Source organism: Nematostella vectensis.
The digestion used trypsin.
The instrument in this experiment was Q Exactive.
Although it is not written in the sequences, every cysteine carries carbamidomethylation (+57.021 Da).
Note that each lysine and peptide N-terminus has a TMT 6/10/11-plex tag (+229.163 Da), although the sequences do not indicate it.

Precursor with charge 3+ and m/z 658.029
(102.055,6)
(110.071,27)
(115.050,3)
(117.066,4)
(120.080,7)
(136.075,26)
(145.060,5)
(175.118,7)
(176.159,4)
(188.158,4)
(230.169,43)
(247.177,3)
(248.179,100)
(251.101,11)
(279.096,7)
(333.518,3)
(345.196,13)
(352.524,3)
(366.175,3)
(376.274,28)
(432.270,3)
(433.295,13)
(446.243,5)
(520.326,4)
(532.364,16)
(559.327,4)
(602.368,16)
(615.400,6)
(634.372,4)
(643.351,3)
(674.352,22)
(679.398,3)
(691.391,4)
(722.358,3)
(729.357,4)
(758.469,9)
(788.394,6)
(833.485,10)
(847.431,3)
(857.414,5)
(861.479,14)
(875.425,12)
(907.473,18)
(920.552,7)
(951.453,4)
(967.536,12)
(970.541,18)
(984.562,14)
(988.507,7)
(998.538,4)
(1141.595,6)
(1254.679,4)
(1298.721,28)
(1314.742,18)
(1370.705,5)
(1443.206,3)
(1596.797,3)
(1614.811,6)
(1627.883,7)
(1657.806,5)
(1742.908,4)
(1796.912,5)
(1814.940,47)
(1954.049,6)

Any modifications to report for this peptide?
No, none.

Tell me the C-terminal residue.
It is lysine (K).

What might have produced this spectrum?
DTIDNSIPERPEK
Reliability: 99%
Alternatives: nothing close

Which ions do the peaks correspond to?
- imm(E), 102.055
- whole tag, 230.169
- b1, 345.196
- y1, 376.274
- b2, 446.243
- b3, 559.327
- y3, 602.368
- b4, 674.352
- y4, 758.469
- b5, 788.394
- a6, 847.431
- b6-H2O, 857.414
- b6, 875.425
- y6-NH3, 967.536
- y6, 984.562
- b7, 988.507
- y9, 1298.721
- b10, 1370.705
- b12, 1596.797
- y12, 1627.883

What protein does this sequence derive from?
Peripheral plasma membrane protein CASK (NEMVEDRAFT_v1g209174, A7SAA1), residues 476 to 488.